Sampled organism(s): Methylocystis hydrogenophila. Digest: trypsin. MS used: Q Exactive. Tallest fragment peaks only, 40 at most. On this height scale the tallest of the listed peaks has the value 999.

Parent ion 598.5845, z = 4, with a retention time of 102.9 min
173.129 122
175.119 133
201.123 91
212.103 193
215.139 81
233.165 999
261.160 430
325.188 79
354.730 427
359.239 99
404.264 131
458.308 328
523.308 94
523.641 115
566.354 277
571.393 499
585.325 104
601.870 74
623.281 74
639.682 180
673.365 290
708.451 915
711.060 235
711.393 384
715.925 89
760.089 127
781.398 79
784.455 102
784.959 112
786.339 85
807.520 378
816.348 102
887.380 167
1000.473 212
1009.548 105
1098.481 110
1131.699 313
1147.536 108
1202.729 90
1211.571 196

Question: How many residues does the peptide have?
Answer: Residue count: 21.

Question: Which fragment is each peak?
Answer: 175.119 y1, 212.103 internal-PN, 215.139 internal-IT, 233.165 a2, 261.160 b2, 325.188 internal-PNI, 354.730 y6++, 359.239 y3, 404.264 y7++, 458.308 y4, 523.308 y14+++, 523.641 y14+++ isotope, 566.354 y10++, 571.393 y5, 585.325 y16+++, 601.870 y11++, 639.682 y17+++, 673.365 y18+++, 708.451 y6, 711.060 y19+++, 711.393 y19+++ isotope, 715.925 y13++, 760.089 y20+++, 784.455 y14++, 784.959 y14++ isotope, 807.520 y7, 1009.548 y18++, 1131.699 y10, 1202.729 y11

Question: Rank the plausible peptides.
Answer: IFITYGEHDLAPNIVHLVLAR [0.99]

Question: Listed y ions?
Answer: y1, y3, y4, y5, y6, y7, y10, y11, y13, y14, y16, y17, y18, y19 and y20.

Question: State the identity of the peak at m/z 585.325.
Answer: The ion at m/z 585.325 is y16+++, corresponding to the last 16 residues (GEHDLAPNIVHLVLAR), charge 3+.

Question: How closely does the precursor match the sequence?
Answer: theoretical_mz=598.5850; error=-0.9 ppm.

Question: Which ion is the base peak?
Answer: m/z 233.165: a2, the first 2 residues (IF), charge 1+, minus CO.